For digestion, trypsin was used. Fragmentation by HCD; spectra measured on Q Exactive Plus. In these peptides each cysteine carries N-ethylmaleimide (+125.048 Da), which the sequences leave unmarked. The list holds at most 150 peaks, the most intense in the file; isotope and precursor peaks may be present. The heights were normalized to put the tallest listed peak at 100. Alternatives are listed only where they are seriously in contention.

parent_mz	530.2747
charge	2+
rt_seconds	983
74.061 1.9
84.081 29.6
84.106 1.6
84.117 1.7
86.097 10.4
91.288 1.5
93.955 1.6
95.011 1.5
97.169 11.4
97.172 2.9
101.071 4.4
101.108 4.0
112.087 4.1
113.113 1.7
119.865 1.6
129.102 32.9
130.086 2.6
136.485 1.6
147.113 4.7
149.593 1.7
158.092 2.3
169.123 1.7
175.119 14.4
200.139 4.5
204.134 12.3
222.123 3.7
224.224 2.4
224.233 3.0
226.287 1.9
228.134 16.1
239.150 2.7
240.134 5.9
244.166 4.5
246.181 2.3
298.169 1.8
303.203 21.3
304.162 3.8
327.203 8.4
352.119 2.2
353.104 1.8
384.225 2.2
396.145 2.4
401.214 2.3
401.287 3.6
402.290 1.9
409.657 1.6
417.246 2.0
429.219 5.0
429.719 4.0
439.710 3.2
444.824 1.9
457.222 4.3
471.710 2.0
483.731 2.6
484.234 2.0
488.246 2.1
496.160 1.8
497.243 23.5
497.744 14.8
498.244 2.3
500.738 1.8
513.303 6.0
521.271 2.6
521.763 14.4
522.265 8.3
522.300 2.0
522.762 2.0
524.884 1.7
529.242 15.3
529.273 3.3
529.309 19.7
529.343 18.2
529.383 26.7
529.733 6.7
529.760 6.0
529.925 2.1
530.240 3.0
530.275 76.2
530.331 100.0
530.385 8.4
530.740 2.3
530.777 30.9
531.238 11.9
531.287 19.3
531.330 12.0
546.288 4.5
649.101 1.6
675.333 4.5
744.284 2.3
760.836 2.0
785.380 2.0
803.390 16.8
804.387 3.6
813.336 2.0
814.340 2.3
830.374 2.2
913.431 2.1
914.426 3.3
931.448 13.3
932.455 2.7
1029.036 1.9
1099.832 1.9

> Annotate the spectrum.
precursor^2 (530.275); immonium K-17 (84.081); y6 (803.390); precursor-17^2 (521.763); y1 (175.119); y7 (931.448); immonium L/I (86.097); precursor-17^2 iso1 (522.265); b2-17 (240.134); y5 (675.333); y4 (546.288); immonium Q (101.071); y7-18^2 (457.222); immonium R-17 (112.087); a1 (101.108); y2 (304.162); y6 iso1 (804.387); y7-17 (914.426); y7 iso1 (932.455); b2-18 (239.150); precursor-18^2 (521.271); y1-17 (158.092); y7-18 (913.431); precursor-17^2 iso2 (522.762); y6-18 (785.380); y3 (417.246)

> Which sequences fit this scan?
KQQEELER - almost certain, 99%